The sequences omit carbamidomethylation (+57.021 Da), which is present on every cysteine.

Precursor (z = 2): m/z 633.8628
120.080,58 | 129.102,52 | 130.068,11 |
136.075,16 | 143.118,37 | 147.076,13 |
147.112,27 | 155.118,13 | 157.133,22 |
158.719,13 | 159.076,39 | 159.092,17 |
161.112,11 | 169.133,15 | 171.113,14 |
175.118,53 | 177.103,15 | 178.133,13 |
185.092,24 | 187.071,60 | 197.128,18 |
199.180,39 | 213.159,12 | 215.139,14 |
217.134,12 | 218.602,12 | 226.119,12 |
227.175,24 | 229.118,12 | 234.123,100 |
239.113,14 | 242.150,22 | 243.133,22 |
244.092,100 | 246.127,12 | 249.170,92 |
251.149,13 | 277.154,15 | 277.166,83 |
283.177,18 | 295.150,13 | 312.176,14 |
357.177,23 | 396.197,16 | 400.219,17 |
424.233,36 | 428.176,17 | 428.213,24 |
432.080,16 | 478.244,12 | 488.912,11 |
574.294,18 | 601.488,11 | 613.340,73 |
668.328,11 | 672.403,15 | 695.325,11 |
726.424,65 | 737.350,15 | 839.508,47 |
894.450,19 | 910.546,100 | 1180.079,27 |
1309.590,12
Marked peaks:
y1 +R	175.118
y2 +H	312.176
y5 +SIT	613.340
y6 +L	726.424
y7 +L	839.508
y8 +A	910.546
b2 +DA	187.071
b3 +G	244.092
b4 +I	357.177
b5 +A	428.213
y2-NH3	295.150
y3-NH3	396.197
a2	159.076
a5	400.219
int. AGI	242.150
Rank 1: DAGIALLSITHR, 0.99
PTMs: none
Chemical formula: C55H95N17O17
Calculated mass: 1265.7092 Da
Error: +1.5 ppm
Bonds covered: 8 of 11
Species: Homo sapiens
Observed mass: 1265.711 Da
Order not shown by the fragments: D1-A2, S8-T10

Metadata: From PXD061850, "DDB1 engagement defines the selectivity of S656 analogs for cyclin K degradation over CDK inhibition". Material from Homo sapiens was analysed. Sample conditions: strain: OCI-AML5; material: cells. Peptides were produced with trypsin as the protease. The peptide ions were fragmented by HCD; the mass spectrometer was Q Exactive HF.